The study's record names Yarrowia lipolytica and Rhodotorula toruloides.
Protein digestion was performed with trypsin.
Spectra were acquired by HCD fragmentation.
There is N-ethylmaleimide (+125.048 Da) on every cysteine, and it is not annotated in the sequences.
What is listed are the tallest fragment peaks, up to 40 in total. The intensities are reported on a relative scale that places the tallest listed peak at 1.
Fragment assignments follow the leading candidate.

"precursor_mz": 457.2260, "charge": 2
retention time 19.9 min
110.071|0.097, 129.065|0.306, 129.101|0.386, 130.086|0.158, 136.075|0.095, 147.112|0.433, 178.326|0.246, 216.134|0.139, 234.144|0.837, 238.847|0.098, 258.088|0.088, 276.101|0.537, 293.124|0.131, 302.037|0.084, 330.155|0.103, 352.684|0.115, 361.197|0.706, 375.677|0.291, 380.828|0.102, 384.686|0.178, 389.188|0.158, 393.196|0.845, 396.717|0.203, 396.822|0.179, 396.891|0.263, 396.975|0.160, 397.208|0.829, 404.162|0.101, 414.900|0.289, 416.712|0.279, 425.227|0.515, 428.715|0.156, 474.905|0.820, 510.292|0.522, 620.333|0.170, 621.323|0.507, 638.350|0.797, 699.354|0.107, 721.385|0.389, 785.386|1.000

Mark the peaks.
  147.11 y1 +K
  234.14 y2 +S
  397.21 y3 +Y
  510.29 y4 +L
  638.35 y5 +Q
  785.39 y6 +M[+15.9949]
  393.20 y6++
  428.72 y7++ +A
  129.07 b2 +GA
  276.10 b3 +M[+15.9949]
  404.16 b4 +Q
  129.10 y1-H2O
  130.09 y1-NH3
  216.13 y2-H2O
  621.32 y5-NH3
  721.39 y6-CH4SO
  361.20 y6-CH4SO++
  384.69 y6-NH3++
  396.72 y7-CH4SO++
  258.09 b3-H2O
  425.23 p-CH4SO++
  389.19 M[+15.9949]QL internal
  136.08 imm. Y

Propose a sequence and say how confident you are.
GAM[+15.9949]QLYSK
How sure: secure

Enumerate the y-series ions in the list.
y1, y2, y3, y4, y5, y6 and y7.

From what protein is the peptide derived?
Clathrin heavy chain (FGENESH: predicted gene_5.177, A0A0K3CHW1, Rhodotorula toruloides), residues 192 to 199; number of other genes with the same peptide: 2.

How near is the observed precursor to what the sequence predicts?
-0.1 ppm, based on a calculated m/z of 457.2260.